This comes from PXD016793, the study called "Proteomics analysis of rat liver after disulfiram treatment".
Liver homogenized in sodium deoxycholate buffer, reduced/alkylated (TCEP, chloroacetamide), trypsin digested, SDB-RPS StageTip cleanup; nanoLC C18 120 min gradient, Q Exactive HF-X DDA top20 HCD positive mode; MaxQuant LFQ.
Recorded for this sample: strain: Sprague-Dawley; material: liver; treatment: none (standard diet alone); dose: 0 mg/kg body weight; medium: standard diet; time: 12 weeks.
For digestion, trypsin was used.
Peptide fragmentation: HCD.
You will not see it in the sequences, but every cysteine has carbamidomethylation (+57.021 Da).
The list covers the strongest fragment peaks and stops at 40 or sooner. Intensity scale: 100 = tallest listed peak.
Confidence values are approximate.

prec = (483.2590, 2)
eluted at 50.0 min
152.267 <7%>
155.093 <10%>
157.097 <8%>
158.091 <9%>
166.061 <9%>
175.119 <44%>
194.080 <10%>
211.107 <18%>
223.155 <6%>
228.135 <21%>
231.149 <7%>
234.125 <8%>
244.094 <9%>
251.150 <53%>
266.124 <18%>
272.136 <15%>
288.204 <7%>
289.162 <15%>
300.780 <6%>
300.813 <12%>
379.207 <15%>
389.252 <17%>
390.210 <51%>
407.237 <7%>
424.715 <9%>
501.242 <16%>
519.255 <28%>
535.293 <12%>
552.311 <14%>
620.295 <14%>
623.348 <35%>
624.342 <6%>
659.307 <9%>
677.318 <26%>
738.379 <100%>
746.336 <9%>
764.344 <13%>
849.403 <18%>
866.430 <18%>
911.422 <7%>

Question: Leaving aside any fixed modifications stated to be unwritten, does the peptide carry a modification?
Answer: Negative.

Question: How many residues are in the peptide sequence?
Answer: Peptide length = 8 residues.

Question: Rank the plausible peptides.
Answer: {"VQDAYTLR": 0.90}

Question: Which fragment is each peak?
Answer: 175.119 (y1); 288.204 (y2); 389.252 (y3); 552.311 (y4); 623.348 (y5); 738.379 (y6); 866.430 (y7); 228.135 (b2); 158.091 (y1-NH3); 535.293 (y4-NH3); 849.403 (y7-NH3); 424.715 (y7-H2O++); 211.107 (b2-NH3); 244.094 (int QD)
Probably mixed in: GVLHQFSGTETNR [z=3] - 157.097 (b2); 289.162 (y2); 390.210 (y3); 407.237 (b4); 519.255 (y4); 677.318 (y6); 911.422 (y8)